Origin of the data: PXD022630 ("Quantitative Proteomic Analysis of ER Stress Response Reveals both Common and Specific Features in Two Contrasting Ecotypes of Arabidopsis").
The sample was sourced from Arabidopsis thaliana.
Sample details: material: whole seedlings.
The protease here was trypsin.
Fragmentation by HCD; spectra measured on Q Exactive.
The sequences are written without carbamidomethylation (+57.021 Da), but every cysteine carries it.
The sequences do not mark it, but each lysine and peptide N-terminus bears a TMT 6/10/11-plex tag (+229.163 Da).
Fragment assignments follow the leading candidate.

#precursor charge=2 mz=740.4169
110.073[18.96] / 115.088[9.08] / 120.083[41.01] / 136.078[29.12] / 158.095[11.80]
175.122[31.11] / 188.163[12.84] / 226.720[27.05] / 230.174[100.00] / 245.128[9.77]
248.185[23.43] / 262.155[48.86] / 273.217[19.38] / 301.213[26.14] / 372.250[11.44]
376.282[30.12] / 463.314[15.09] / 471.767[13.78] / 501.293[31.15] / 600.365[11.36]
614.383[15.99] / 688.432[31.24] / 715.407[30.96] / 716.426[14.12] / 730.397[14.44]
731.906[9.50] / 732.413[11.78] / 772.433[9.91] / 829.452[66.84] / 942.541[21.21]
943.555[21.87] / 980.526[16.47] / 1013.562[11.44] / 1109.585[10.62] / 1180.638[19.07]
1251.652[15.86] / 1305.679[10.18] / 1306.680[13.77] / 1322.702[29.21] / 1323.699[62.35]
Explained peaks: y(1) = 175.122, y(2) = 262.155, b(1) = 301.213, b(2) = 372.250, b(3) = 501.293, b(4) = 614.383, b(5) = 715.407, b(6) = 829.452, b(7) = 942.541, b(10) = 1305.679, y(1)-NH3 = 158.095, y(2)-NH3 = 245.128, a(1) = 273.217, p-NH3^2+ = 731.906, Imm-F = 120.083, intact tag = 230.174, p-NH3^2+ isotope = 732.413, b(7) isotope = 943.555, b(10) isotope = 1306.680
Sequence: AAELTNLFESR
Confidence: confident, 99%
Modified residues: only the fixed ones
Mass error: +17.6 ppm
Share of listed intensity explained: 56%
Backbone bonds with an ion: 9 of 10
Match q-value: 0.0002
Precursor neutral mass: 1478.819 Da